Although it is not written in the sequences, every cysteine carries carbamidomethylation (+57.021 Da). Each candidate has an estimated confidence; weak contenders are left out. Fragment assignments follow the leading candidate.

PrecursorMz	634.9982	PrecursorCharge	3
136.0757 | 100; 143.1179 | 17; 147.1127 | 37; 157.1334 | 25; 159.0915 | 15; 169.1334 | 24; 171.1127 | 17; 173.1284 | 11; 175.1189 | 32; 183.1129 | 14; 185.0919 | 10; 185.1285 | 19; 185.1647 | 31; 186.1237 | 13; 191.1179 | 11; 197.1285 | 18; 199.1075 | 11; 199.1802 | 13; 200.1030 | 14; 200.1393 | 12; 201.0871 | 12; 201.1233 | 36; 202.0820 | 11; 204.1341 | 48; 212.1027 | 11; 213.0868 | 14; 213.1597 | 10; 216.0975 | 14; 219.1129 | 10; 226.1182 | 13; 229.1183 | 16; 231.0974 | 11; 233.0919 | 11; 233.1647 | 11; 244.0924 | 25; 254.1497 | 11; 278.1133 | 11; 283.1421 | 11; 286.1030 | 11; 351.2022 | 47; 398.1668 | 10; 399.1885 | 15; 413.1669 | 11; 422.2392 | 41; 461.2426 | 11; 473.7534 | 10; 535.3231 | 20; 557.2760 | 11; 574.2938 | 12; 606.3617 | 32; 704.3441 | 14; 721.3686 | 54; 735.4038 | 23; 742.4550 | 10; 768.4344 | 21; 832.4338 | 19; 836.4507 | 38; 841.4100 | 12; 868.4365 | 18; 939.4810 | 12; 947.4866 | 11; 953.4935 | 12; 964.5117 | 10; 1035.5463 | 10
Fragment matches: [(147.1127, "y1"), (186.1237, "y2-H2O"), (204.1341, "y2"), (351.2022, "y3"), (422.2392, "y4"), (473.7534, "y9-H2O++"), (535.3231, "y5"), (557.2760, "b5-NH3"), (606.3617, "y6"), (704.3441, "b6-NH3"), (721.3686, "b6"), (735.4038, "y7"), (836.4507, "y8"), (868.4365, "b7"), (939.4810, "b8"), (947.4866, "y9-NH3"), (964.5117, "y9"), (1035.5463, "y10")]
Leading candidate: KLMSNFFAQTEALAFGK
Estimated probability: 0.99
PTMs: none
Calculated monoisotopic mass: 1901.9710 Da
From protein: Glucose-6-phosphate isomerase (pgi, B6ELK8)
Location: 420-436
Precursor neutral mass: 1901.973 Da
Order taken from the database: K1-F6

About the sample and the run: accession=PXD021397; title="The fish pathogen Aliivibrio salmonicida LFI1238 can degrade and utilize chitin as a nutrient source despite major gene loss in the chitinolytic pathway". The origin of the sample is Aliivibrio salmonicida LFI1238. The sample: strain: LFI1238; medium: minimal medium with 1% beta-chitin as sole carbon source; time: mid-exponential phase. Enzyme: trypsin. Instrument: Q Exactive; fragmentation: HCD.